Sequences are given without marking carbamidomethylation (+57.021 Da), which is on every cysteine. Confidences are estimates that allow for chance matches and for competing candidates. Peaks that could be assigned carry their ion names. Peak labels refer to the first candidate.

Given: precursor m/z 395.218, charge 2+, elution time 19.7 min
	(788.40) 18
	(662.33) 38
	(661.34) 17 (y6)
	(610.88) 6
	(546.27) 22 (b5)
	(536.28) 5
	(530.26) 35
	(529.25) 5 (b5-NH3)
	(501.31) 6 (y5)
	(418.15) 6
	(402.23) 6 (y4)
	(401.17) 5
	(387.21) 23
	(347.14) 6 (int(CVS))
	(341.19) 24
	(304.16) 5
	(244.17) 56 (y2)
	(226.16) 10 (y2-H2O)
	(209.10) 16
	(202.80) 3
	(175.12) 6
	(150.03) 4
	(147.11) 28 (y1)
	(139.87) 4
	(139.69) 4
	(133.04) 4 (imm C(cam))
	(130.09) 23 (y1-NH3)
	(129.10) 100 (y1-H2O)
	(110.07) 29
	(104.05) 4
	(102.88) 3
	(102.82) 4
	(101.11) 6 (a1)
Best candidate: KCVSAPK [99%]
Mods: only the fixed ones
Formula: C33H60N10O10S
Matched intensity: 54%
Backbone bonds with an ion: 5 of 6
Neutral mass: 788.421 Da

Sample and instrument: Organism of origin: Drosophila melanogaster. For digestion, trypsin was used. These spectra were measured on Q Exactive.